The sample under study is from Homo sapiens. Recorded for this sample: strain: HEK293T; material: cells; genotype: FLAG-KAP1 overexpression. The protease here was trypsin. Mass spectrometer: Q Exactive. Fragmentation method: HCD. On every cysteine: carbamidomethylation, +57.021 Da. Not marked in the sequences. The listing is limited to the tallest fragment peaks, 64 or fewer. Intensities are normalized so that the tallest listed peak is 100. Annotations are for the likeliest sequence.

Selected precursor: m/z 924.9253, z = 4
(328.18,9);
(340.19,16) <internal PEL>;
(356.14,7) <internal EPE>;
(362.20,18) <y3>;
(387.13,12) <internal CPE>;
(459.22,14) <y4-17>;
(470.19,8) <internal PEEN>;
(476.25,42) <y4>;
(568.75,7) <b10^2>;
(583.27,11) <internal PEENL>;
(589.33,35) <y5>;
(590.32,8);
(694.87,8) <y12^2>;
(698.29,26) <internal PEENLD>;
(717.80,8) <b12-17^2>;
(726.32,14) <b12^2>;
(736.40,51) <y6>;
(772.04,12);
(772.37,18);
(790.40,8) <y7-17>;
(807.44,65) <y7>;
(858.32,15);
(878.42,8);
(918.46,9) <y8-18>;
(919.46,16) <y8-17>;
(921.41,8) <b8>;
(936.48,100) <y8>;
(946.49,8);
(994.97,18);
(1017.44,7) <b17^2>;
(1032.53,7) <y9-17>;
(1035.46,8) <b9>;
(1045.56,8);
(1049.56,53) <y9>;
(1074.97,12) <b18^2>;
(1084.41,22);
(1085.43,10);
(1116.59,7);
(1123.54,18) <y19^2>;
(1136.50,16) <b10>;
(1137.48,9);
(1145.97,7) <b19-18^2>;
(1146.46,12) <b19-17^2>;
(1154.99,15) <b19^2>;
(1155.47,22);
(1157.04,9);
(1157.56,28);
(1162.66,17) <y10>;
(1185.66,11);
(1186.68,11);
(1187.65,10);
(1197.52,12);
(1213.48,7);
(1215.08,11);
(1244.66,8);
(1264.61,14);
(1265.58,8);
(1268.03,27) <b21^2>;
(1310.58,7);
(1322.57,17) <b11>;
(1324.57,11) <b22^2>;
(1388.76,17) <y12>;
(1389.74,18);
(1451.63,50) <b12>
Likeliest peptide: WKGFTDADNTWEPEENLDCPELIEAFLNSQK
ID confidence: 99%
Other possibilities: nothing close
Modified residues: only the fixed ones | Cleavages seen: 16 of 30 | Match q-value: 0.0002 | Protein: Chromobox protein homolog 3 (CBX3, Q13185) | Protein's organism: Homo sapiens | Precursor neutral mass: 3695.672 Da | Residues the ladder does not order: W1-D8, P13-L17, P20-E21, S29-K31